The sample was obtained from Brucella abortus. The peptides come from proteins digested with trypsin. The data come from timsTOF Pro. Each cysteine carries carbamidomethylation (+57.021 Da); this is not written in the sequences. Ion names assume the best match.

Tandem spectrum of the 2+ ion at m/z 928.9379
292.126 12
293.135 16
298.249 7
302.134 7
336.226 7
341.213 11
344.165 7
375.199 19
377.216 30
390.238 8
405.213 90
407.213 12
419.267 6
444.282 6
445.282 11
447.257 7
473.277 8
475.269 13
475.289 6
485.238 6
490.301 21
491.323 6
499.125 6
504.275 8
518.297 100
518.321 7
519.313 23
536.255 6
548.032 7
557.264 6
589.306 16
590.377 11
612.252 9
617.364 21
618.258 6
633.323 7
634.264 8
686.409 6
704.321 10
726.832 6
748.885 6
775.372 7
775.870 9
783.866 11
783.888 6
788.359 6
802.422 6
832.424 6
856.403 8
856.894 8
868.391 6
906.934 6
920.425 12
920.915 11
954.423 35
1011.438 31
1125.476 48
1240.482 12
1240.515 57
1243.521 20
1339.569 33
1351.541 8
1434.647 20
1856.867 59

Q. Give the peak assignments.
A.
375.199: y3 +AER
704.321: y6 +DDV
954.423: y8 +SY
1011.438: y9 +G
1125.476: y10 +N
1240.515: y11 +D
1339.569: y12 +V
726.832: y13++ +L
292.126: b3 +AGY
405.213: b4 +L
518.297: b5 +L
617.364: b6 +V
612.252: y11-NH3++
1434.647: y13-H2O
856.403: y15-NH3++
377.216: a4
490.301: a5
920.425: prec-NH3++
1856.867: prec
390.238: internal-YLL
447.257: internal-GYLL

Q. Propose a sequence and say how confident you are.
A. AGYLLVDNGSYDDVAER
Probability: 0.99

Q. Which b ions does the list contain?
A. b3, b4, b5 and b6.

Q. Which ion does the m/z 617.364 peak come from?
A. m/z 617.364, ion b6, the first 6 residues (AGYLLV), charge 1+.

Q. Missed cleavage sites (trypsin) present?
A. Missed sites: 0.

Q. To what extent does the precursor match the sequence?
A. Using the theoretical m/z of 928.9367, one obtains an error of +1.3 ppm.